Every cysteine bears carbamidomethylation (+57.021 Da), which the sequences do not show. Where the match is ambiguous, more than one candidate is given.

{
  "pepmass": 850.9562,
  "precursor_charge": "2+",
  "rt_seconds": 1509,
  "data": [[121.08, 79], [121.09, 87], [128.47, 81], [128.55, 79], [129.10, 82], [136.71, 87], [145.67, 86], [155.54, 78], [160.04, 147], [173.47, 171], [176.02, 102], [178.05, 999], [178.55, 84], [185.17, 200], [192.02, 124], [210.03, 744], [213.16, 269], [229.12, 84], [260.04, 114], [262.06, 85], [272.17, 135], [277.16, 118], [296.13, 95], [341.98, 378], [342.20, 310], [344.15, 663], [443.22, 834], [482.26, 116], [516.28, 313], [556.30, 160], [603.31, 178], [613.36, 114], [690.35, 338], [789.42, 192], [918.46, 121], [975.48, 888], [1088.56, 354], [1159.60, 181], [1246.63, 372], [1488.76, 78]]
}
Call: LVEISALGEVSSPSGGAK
How sure: firm, 99%
Calculated mass: 1699.8992 Da; Precursor mass error: -0.8 ppm; Bond coverage: 11 of 17; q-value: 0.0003; Taxon: Kuenenia stuttgartiensis; Neutral mass: 1699.898 Da; Residues the ladder does not order: L1-V2, P13-K18
Ions assigned:
y1-H2O	129.10
a2	185.17
b2	213.16
int(VE)	229.12
b3	342.20
y6	516.28
y7	603.31
b6	613.36
y8	690.35
y9	789.42
y10	918.46
y11	975.48
y12	1088.56
y13	1159.60
y14	1246.63
y16	1488.76

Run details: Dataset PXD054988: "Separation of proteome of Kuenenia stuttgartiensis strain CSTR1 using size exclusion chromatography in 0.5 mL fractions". Taxonomy: Candidatus Kuenenia stuttgartensis. Recorded for this sample: run type: fraction series; strain: CSTR1; material: cell extract; extract: size exclusion fraction F3 (0.5 mL); fraction: F3. The proteins underwent trypsin digestion. Instrument: Orbitrap Fusion; fragmentation: HCD.